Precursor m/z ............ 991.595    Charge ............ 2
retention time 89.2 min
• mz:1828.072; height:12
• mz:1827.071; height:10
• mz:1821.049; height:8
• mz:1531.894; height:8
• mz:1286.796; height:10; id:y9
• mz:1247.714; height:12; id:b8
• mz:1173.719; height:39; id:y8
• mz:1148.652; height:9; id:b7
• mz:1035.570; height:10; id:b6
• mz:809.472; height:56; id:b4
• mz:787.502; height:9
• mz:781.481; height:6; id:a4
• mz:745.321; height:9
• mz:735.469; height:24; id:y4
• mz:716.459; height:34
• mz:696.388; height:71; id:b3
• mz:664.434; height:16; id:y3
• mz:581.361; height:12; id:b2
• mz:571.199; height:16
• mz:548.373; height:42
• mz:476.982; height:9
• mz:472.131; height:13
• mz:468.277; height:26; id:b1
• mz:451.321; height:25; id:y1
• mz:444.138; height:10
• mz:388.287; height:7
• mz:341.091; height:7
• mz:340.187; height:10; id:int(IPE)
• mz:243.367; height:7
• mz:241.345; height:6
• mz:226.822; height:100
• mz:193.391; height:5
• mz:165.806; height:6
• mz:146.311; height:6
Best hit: (+304.21)-YIDIPELVANVK(+304.21)
Confidence: 99%
Formula: C80[13C]14H154N16[15N]4O25; Intensity explained: 50%; Bonds covered: 9 of 11; Neutral mass: 1981.175 Da

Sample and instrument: The proteins had been digested by trypsin. Measured on Orbitrap Fusion Lumos.